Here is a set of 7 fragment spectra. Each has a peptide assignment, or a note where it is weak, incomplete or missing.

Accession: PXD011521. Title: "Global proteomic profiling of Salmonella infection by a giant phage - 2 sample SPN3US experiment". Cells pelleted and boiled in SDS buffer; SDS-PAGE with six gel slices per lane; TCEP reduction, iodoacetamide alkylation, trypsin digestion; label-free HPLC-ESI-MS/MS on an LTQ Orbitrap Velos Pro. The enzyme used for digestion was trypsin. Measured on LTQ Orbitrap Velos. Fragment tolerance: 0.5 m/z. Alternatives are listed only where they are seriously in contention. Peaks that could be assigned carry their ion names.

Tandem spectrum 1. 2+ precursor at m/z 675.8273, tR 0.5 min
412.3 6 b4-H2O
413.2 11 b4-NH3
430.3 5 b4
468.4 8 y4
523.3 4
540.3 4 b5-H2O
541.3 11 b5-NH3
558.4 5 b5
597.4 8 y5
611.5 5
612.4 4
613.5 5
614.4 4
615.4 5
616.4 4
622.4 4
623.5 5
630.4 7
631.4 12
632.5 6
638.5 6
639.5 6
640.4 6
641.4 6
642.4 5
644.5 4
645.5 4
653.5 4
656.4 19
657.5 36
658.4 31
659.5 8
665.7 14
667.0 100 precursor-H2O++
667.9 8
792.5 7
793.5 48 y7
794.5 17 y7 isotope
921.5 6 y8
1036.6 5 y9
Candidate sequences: {"QSVDQPVQ[Deamidated]TGYK": "fairly high, 95%"}

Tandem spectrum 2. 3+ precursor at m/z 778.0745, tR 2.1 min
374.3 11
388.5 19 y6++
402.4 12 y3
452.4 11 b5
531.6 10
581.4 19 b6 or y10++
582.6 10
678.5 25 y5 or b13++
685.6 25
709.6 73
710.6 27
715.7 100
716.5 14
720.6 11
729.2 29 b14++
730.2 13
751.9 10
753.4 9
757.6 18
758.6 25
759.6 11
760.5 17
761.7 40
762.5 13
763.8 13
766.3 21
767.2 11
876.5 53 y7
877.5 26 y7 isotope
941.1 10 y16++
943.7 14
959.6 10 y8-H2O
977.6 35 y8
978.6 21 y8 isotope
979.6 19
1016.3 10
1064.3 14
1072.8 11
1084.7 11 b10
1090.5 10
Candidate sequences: {"GIPALEEW[Trp->Kynurenin]LASALTTPFEVQR": "fairly high, 85%", "other": "very low, 15%"}

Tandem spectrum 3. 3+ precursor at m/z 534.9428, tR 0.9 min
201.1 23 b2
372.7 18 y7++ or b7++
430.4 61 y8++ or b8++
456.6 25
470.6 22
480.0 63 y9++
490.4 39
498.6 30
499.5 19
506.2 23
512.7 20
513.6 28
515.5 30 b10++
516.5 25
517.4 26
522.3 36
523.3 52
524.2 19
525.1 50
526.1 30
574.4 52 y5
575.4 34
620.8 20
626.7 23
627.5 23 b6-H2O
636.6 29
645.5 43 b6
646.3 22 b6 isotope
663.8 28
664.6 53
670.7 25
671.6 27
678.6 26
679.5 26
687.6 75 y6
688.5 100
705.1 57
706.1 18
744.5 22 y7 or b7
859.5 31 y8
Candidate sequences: {"VTTETIVN[Deamidated]GINDGLR": "low, 60%", "VTTETIVNGIN[Deamidated]DGLR": "very low, 5%", "other": "very low, 35%"}
The fragments leave the site open.

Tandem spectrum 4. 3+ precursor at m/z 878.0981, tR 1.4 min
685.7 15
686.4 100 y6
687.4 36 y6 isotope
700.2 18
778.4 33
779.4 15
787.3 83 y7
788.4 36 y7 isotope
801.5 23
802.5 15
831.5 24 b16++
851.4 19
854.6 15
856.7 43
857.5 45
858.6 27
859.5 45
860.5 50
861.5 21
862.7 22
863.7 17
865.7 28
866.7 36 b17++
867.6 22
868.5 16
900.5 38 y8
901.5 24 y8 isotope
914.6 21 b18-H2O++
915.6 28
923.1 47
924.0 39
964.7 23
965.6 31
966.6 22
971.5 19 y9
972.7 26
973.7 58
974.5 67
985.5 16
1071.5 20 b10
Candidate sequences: {"DHDTGVSP[Oxidation]VFAGGIEYAITPEIATR": "very low, 20%", "DH[Oxidation]DTGVSPVFAGGIEYAITPEIATR": "very low, 15%", "other": "medium, 65%"}
The fragments leave the site open.

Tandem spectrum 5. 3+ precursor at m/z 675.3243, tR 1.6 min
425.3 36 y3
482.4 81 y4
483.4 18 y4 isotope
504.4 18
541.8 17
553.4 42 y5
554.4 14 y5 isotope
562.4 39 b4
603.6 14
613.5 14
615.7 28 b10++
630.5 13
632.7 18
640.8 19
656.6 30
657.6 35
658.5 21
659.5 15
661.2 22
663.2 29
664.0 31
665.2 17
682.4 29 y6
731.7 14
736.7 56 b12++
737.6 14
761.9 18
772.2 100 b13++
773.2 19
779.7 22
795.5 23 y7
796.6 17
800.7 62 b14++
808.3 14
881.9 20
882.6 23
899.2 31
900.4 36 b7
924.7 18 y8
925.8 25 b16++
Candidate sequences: {"[Acetyl]-WDFAPLQSLELEAGYSR": "fairly high, 90%"}

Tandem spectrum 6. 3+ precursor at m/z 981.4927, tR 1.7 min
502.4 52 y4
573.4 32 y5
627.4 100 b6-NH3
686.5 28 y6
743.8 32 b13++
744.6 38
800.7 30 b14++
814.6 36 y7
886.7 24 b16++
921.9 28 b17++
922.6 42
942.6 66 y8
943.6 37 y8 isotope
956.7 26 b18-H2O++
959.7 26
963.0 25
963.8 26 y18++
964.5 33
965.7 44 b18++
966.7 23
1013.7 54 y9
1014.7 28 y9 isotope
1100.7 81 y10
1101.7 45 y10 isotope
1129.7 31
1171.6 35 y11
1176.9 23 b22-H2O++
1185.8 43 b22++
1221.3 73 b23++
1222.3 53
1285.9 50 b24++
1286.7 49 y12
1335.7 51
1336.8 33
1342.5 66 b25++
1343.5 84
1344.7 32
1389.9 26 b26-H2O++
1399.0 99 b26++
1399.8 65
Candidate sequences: {"SVN[Deamidated]DVKEDEQILDIGDASAQQLAEILK": "low, 55%", "SVNDVKEDEQ[Deamidated]ILDIGDASAQQLAEILK": "very low, 35%", "other": "very low, 10%"}
The fragments leave the site open.

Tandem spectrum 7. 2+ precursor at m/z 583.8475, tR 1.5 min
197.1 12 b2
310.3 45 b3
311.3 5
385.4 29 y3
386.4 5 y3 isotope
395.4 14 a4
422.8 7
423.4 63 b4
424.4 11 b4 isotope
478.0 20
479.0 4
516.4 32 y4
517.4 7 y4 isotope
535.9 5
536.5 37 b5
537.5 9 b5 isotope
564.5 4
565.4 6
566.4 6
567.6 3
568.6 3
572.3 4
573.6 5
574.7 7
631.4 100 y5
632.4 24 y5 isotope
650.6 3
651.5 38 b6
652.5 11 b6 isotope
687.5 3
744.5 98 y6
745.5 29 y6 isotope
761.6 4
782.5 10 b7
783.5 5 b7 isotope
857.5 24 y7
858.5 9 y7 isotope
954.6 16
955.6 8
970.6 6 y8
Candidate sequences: {"[Delta:H(2)C(2)]-IGLLLDMPLR": "fairly high, 90%"}